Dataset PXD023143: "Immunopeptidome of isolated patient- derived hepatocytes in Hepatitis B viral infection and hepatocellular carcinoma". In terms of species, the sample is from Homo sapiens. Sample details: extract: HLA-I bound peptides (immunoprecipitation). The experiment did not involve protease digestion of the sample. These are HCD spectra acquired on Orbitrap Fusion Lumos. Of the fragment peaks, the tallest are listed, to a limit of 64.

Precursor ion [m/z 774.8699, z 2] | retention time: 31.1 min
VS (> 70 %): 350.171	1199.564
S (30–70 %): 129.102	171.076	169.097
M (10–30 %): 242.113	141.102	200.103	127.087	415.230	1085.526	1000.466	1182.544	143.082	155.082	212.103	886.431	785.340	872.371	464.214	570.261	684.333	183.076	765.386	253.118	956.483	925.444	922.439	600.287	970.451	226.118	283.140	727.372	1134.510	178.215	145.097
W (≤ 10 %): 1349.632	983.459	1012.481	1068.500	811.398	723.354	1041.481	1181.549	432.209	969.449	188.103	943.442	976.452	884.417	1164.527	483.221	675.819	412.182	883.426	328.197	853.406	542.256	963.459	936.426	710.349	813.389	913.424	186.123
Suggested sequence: AQKSPTNTQENPAY (0.99)
Modifications: none
Chemical formula: C65H101N19O25
Mass error: +2.4 ppm
Protein's organism: Homo sapiens
Order taken from the database: A1-Q2, P5-N7, T8-Q9
Ion assignments: 141.102 -> internal PA-CO, 169.097 -> internal PA, 183.076 -> b2-NH3, 200.103 -> b2, 212.103 -> internal NP, 253.118 -> y2, 283.140 -> internal NPA, 328.197 -> b3, 350.171 -> y3, 412.182 -> internal ENPA, 415.230 -> b4, 464.214 -> y4, 542.256 -> internal PTNTQ, 600.287 -> b11++, 675.819 -> b13-NH3++, 684.333 -> b13++, 710.349 -> b7-NH3, 727.372 -> b7, 811.398 -> b8-NH3, 956.483 -> b9, 1068.500 -> b10-NH3, 1085.526 -> b10, 1134.510 -> y10, 1181.549 -> b11-H2O, 1182.544 -> b11-NH3, 1199.564 -> b11, 1349.632 -> y12